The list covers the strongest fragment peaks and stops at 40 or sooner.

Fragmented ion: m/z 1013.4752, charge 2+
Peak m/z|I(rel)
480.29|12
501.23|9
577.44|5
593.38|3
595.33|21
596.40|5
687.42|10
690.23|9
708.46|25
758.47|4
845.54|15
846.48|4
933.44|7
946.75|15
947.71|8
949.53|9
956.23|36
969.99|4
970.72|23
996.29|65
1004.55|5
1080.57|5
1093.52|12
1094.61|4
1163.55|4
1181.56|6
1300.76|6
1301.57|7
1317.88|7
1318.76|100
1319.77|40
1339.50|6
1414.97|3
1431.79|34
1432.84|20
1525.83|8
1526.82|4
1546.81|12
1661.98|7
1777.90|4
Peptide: DK[+6.0201]DDDLPQFTSAGESFNK[+6.0201]
Conf.: 0.99
Theoretical neutral mass: 2024.9366 Da | Cleavages seen: 11 of 17 | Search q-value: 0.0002 | Organism: Mus musculus
Ion assignments: y4 at 501.23 | y6 at 687.42 | y7 at 758.47 | y8 at 845.54 | y9 at 946.75 | y10 at 1093.52 | y12 at 1318.76 | y13 at 1431.79 | y14 at 1546.81 | y15 at 1661.98 | y17(2+) at 956.23 | b4 at 480.29 | b5 at 595.33 | b6 at 708.46 | b8 at 933.44 | b9 at 1080.57 | b10 at 1181.56 | b12 at 1339.50 | b14 at 1525.83 | y12-H2O at 1300.76 | y12-NH3 at 1301.57 | y13-NH3 at 1414.97 | b5-H2O at 577.44 | b10-H2O at 1163.55 | b6-H2O or b13-H2O(2+) at 690.23 | precursor-H2O(2+) at 1004.55 | b5 isotope at 596.40 | y8 isotope at 846.48 | y9 isotope at 947.71 | y10 isotope at 1094.61 | y12 isotope at 1319.77 | y13 isotope at 1432.84 | b14 isotope at 1526.82

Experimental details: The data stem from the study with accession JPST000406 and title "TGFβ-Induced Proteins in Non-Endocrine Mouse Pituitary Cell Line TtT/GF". The sample was sourced from Mus musculus. Sample details: strain: TtT/GF; material: cultured cells; silac mix: vehicle (light) and TGFβ (heavy); fraction: fraction 1. Digest: trypsin. The measurements were made on LTQ Orbitrap. MS2 resolution: low (0.5 m/z tolerance).